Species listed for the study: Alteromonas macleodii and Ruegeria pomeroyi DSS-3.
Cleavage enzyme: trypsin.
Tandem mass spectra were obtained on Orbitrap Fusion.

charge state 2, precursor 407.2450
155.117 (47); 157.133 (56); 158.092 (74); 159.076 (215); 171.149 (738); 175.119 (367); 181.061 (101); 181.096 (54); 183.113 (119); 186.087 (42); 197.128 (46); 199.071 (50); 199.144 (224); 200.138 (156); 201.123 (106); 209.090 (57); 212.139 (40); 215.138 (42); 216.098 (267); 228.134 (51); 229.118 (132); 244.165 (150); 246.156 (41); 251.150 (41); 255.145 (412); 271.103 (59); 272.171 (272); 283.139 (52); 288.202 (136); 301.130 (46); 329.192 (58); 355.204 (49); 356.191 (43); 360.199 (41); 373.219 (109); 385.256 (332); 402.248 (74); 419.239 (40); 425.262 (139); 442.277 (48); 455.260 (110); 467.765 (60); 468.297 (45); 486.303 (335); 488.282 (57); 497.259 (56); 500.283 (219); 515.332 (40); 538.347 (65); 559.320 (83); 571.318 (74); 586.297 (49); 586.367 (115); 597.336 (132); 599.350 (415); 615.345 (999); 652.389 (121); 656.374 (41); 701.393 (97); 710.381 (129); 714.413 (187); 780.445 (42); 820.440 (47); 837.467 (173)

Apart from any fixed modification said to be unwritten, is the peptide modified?
Modifications to report: none.

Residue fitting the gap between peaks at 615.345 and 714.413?
Taking the difference yields 99.068, in agreement with valine (V), residue mass 99.068.

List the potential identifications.
1. VVELTPR [99%]

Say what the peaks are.
y1: 175.119
y2: 272.171
y3: 373.219
y4: 486.303
y5: 615.345
y6: 714.413
b2: 199.144
y1-NH3: 158.092
y2-NH3: 255.145
y3-H2O: 355.204
y3-NH3: 356.191
y4-H2O: 468.297
y5-H2O: 597.336
a2: 171.149
int(LT-H2O): 197.128
int(VE-CO): 201.123
int(LT): 215.138
int(VE): 229.118
Looks chimeric with: SAEPGQNLHLR (3+), giving b2 159.076, y2 288.202, y3 425.262, y4 538.347, y5 652.389, y6 780.445, y7 837.467